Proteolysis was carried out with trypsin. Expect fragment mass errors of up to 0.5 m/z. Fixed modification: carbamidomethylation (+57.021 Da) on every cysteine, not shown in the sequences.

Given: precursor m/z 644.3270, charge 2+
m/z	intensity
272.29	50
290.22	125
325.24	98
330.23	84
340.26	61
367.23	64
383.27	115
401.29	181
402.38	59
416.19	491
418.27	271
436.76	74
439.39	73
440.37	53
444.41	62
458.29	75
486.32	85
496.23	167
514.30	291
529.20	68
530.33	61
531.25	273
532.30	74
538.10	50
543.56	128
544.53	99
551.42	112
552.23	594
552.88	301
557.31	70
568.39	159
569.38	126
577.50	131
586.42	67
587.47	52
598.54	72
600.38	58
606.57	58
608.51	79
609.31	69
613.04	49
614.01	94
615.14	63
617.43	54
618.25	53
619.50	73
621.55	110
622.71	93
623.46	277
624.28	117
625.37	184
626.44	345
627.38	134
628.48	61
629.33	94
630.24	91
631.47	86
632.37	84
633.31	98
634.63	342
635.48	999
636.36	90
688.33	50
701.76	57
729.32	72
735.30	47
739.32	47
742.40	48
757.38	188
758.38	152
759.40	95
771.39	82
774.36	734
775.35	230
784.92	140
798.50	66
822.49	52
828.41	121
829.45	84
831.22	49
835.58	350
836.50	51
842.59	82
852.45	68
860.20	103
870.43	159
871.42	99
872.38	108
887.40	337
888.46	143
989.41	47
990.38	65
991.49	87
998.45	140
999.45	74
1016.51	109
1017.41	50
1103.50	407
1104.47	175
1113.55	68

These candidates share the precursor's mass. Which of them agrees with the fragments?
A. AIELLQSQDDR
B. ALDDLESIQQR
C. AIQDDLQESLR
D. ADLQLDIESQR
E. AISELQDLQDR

Choose E, AISELQDLQDR.

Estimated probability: 0.90
Interpreted peaks:
290.22 → y2
383.27 → b4-H2O
401.29 → b4
402.38 → b4+i
418.27 → y3
486.32 → a5
496.23 → b5-H2O
514.30 → b5
531.25 → y4
532.30 → y4+i
552.23 → y9^2
625.37 → b6-NH3
635.48 → precursor-H2O^2
729.32 → a7
739.32 → b7-H2O
757.38 → b7
774.36 → y6
775.35 → y6+i
852.45 → b8-H2O
870.43 → b8
871.42 → b8+i
887.40 → y7
888.46 → y7+i
998.45 → b9
1016.51 → y8
1017.41 → y8+i
1103.50 → y9
1104.47 → y9+i
1113.55 → b10